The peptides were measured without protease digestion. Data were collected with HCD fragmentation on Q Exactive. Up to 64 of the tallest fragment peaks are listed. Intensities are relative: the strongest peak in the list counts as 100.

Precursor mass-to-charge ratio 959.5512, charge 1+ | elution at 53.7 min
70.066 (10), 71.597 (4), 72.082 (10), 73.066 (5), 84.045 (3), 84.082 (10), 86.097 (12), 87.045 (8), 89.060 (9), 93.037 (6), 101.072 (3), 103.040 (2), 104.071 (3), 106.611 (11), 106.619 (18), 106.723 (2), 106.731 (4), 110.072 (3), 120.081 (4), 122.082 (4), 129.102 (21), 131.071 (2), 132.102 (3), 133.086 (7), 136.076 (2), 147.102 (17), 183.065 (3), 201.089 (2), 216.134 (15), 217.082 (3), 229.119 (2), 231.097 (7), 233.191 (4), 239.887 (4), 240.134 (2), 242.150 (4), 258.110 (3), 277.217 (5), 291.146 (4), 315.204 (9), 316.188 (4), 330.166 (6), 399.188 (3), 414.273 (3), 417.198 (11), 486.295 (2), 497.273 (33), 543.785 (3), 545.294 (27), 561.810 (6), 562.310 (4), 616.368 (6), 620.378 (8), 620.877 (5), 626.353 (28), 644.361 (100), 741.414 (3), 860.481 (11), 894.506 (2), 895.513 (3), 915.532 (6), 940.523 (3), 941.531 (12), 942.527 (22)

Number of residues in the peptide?
It has 9 residues.

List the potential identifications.
TEVSKVPSL
Match confidence: probable
Alternatives: none

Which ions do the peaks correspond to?
immonium P at 70.066 | immonium V at 72.082 | immonium E-H2O at 84.045 | immonium K-NH3 at 84.082 | immonium L/I at 86.097 | y1+ at 132.102 | internal SK at 216.134 | internal EV at 229.119 | b2+ at 231.097 | internal VSK at 315.204 | y3+ at 316.188 | b3+ at 330.166 | b4-H2O+ at 399.188 | internal VSKV at 414.273 | b4+ at 417.198 | b5+ at 545.294 | a6+ at 616.368 | b6-H2O+ at 626.353 | b6+ at 644.361 | b7+ at 741.414 | p-H2O+ at 941.531

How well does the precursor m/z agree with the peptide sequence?
Against the calculated m/z of 959.5408, the error is +10.9 ppm.

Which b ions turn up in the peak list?
b2, b3, b4, b5, b6 and b7.